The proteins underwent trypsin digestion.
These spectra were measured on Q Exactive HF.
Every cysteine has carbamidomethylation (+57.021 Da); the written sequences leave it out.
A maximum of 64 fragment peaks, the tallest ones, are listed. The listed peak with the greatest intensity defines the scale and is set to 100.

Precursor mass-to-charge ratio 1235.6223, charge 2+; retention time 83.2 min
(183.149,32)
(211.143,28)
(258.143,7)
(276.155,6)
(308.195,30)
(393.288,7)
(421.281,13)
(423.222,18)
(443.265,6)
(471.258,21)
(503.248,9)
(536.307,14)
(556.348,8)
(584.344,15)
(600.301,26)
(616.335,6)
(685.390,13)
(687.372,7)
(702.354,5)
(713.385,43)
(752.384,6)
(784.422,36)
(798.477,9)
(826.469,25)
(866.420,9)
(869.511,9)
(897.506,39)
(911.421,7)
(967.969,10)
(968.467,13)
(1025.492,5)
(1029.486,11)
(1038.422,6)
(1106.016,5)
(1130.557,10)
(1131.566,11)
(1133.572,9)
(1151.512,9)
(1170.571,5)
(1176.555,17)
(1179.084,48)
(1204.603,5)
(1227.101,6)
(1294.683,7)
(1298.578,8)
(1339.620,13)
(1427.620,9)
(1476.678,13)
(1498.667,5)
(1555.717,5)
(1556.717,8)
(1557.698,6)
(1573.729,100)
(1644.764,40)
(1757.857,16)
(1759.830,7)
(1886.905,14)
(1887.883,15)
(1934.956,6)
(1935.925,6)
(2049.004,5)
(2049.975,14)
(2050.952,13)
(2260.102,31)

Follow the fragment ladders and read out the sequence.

The precursor has m/z 1235.6223 and charge 2+, which gives a neutral mass of 2469.230 Da.

y series, C-terminal end first, starting from the mass of water plus a proton (19.018):
y2 276.155: +257.137 = a gap that fits E + K, or R + T (order open)
y3 423.222: +147.067 = F
y4 536.307: +113.085 = L/I
y6 752.384: +216.077 = a gap that fits D + T, or E + S (order open)
y7 866.420: +114.036 = N
y8 1029.486: +163.066 = Y
y9 1176.555: +147.069 = F
y10 1339.620: +163.065 = Y
y11 1476.678: +137.058 = H
y12 1573.729: +97.051 = P
y13 1644.764: +71.035 = A
y14 1757.857: +113.093 = L/I
y15 1886.905: +129.048 = E
y16 2049.975: +163.070 = Y
y18 2260.102: +210.127 = a gap that fits L/I + P (order open)
The whole peptide (MH+) lies 210.14 above the last y ion, matching a gap that fits L/I + P (order open)

b fragments, read from the N-terminus, starting with one proton (1.007):
b2 211.143: +210.136 = a gap that fits L/I + P (order open)
b3 308.195: +97.052 = P
b4 421.281: +113.086 = L/I
b5 584.344: +163.063 = Y
b6 713.385: +129.041 = E
b7 826.469: +113.084 = L/I
b8 897.506: +71.037 = A
b(n) 1294.683: +397.177 = a gap, not read here

Result: (210.136 Da)PLYELAPHYFYN(216.077 Da)LF(257.137 Da), incomplete where a mass is shown. Any L could be I.

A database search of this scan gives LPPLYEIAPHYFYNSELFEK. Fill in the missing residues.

210.136 Da is LP, whose residues add up to 210.137.
216.077 Da is SE, whose residues add up to 216.075.
257.137 Da is EK, whose residues add up to 257.138.
The whole peptide comes to 2469.226 Da, against 2469.230 measured.

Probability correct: 99%
Assigned peaks: 183.149 a2+ | 211.143 b2+ | 258.143 y2-H2O+ | 276.155 y2+ | 308.195 b3+ | 393.288 a4+ | 421.281 b4+ | 423.222 y3+ | 471.258 internal PPLY | 503.248 internal PLYE | 536.307 y4+ | 556.348 a5+ | 584.344 b5+ | 600.301 internal PPLYE | 616.335 internal PLYEI | 685.390 a6+ | 687.372 internal PLYEIA | 713.385 b6+ | 752.384 y6+ | 798.477 a7+ | 826.469 b7+ | 866.420 y7+ | 869.511 a8+ | 897.506 b8+ | 967.969 b16++ | 968.467 b16++ 13C | 1025.492 y16++ | 1029.486 y8+ | 1130.557 y18++ | 1170.571 y19-NH3++ | 1176.555 y9+ | 1179.084 y19++ | 1227.101 parent-NH3++ | 1294.683 b11+ | 1339.620 y10+ | 1476.678 y11+ | 1555.717 y12-H2O+ | 1556.717 y12-NH3+ | 1573.729 y12+ | 1644.764 y13+ | 1757.857 y14+ | 1886.905 y15+ | 2049.975 y16+ | 2260.102 y18+